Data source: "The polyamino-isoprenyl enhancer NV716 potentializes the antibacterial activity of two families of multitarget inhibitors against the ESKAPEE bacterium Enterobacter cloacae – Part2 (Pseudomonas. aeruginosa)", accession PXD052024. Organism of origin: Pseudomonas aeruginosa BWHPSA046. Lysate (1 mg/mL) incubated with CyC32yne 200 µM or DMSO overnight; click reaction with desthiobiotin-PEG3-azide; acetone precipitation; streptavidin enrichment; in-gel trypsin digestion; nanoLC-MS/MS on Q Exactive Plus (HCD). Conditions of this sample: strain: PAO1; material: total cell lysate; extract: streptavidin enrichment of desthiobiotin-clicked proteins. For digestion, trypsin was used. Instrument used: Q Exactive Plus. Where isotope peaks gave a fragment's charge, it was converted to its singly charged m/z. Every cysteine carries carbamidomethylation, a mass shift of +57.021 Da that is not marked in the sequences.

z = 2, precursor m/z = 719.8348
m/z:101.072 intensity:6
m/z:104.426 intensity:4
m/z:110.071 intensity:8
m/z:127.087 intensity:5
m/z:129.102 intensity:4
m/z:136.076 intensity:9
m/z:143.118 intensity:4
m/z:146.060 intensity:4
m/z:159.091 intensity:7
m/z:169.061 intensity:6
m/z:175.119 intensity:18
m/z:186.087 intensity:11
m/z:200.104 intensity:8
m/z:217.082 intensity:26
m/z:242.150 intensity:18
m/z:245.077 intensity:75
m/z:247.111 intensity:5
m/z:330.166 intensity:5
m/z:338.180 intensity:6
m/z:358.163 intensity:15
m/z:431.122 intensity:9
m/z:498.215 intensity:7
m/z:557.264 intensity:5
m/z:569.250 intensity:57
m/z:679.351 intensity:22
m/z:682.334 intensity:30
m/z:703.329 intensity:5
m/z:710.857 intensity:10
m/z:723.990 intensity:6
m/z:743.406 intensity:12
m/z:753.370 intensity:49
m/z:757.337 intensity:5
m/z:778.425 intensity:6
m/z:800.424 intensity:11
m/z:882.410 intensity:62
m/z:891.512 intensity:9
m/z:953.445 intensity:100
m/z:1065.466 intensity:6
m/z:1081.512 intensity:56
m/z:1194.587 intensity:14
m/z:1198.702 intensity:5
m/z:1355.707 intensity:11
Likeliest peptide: DEIQAEAIACYR
How sure: 0.99
Modifications: only the fixed ones
Molecular formula: C60H95N17O22S
Monoisotopic mass: 1437.6558 Da
Matched intensity: 77%
Cleavages seen: 10 of 11
Source protein: NAD-specific glutamate dehydrogenase (gdhB, Q9HZE0)
Position in protein: 866-877
Organism: Pseudomonas aeruginosa
Neutral mass: 1437.655 Da
Matched peaks: 953.445 y8, 245.077 b2, 882.410 y7, 569.250 y4, 1081.512 y9, 753.370 y6, 682.334 y5, 217.082 a2, 242.150 internal IQ, 175.119 y1, 358.163 b3, 1194.587 y10, 136.076 imm. Y, 200.104 internal QA, 498.215 y3, 101.072 imm. Q, 338.180 y2, 557.264 b5, 330.166 a3, 757.337 b7